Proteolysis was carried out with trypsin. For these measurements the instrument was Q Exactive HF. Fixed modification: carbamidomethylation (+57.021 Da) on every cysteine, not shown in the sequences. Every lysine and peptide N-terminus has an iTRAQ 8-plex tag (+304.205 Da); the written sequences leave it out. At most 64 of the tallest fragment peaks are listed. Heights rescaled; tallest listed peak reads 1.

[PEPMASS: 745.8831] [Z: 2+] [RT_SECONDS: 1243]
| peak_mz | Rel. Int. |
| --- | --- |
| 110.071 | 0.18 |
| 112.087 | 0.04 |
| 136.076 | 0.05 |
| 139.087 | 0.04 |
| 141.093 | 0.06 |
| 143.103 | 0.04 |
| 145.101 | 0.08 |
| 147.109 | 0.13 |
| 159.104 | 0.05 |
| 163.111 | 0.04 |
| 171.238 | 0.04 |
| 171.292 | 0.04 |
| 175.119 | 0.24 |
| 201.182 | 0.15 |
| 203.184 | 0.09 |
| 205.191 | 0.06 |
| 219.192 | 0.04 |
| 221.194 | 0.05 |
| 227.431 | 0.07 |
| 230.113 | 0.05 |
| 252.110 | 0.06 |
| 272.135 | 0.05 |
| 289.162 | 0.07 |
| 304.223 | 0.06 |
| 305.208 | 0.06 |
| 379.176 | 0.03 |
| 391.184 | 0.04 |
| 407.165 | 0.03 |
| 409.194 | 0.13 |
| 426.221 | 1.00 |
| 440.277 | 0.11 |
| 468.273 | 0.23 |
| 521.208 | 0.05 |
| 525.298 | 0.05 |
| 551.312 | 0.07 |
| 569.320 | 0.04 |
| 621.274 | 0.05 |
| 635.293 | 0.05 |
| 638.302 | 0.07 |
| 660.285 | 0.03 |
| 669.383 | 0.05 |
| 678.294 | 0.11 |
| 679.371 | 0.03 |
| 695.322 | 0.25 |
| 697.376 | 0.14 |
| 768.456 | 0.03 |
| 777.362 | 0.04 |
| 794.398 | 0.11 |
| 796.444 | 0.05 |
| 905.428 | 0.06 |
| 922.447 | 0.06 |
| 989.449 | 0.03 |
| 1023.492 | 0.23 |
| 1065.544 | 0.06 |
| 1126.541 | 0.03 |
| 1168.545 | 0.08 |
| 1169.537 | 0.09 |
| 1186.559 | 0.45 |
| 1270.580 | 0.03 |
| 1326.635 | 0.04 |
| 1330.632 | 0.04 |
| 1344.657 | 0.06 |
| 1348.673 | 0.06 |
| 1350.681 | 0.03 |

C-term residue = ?
Arginine, R.

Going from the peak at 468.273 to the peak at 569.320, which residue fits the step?
The interval measures 101.047 and matches threonine (T), residue mass 101.048.

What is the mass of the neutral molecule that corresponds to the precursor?
1489.752 Da [(m/z − 1.00728) × 2].

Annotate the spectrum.
175.119: y1 | 289.162: y2 | 426.221: y3 | 638.302: y5 | 695.322: y6 | 794.398: y7 | 922.447: y8 | 1023.492: y9 | 468.273: b1 | 569.320: b2 | 697.376: b3 | 796.444: b4 | 1065.544: b7 | 272.135: y2-NH3 | 409.194: y3-NH3 | 621.274: y5-NH3 | 678.294: y6-NH3 | 777.362: y7-NH3 | 905.428: y8-NH3 | 551.312: b2-H2O | 679.371: b3-H2O | 440.277: a1 | 669.383: a3 | 768.456: a4 | 230.113: internal-TQ | 252.110: internal-HN | 407.165: internal-GPDH | 110.071: imm H | 112.087: imm R-NH3 | 136.076: imm Y

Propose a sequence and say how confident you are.
YTQVGPDHNR [high, 99%]